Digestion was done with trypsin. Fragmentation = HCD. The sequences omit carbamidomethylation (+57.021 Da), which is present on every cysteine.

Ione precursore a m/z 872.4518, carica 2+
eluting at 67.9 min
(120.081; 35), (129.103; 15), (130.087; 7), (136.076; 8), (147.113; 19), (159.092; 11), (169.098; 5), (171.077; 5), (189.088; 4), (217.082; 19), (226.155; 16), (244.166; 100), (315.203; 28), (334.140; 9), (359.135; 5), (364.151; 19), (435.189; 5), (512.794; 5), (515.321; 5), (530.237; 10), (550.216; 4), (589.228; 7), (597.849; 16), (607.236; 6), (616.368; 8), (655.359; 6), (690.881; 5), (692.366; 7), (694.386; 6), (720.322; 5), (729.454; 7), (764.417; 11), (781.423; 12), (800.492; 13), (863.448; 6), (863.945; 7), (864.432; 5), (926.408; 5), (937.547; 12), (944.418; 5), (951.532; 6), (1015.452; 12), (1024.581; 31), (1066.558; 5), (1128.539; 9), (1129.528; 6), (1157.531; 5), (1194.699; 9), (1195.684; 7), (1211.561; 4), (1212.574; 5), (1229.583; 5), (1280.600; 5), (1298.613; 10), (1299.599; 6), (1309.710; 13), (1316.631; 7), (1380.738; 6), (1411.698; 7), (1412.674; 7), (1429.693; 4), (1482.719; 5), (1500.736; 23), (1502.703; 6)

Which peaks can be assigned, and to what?
147.113 [y1]; 244.166 [y2]; 315.203 [y3]; 515.321 [y5]; 616.368 [y6]; 729.454 [y7]; 800.492 [y8]; 937.547 [y9]; 1024.581 [y10]; 512.794 [y10++]; 1194.699 [y12]; 597.849 [y12++]; 1309.710 [y13]; 655.359 [y13++]; 1380.738 [y14]; 690.881 [y14++]; 764.417 [y15++]; 217.082 [b2]; 364.151 [b3]; 435.189 [b4]; 550.216 [b5]; 607.236 [b6]; 720.322 [b7]; 944.418 [b9]; 1015.452 [b10]; 1128.539 [b11]; 1229.583 [b12]; 1429.693 [b14]; 1500.736 [b15]; 129.103 [y1-H2O]; 130.087 [y1-NH3]; 226.155 [y2-H2O]; 589.228 [b6-H2O]; 926.408 [b9-H2O]; 1211.561 [b12-H2O]; 1298.613 [b13-H2O]; 1411.698 [b14-H2O]; 1482.719 [b15-H2O]; 189.088 [a2]; 863.448 [precursor-H2O++]; 863.945 [precursor-NH3++]; 169.098 [internal-AP]; 334.140 [internal-DFA]; 120.081 [F immonium]; 1212.574 [b12-H2O 13C]

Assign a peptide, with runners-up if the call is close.
TDFADGISHALTSIAPK
Reliability: near certain
Also possible: -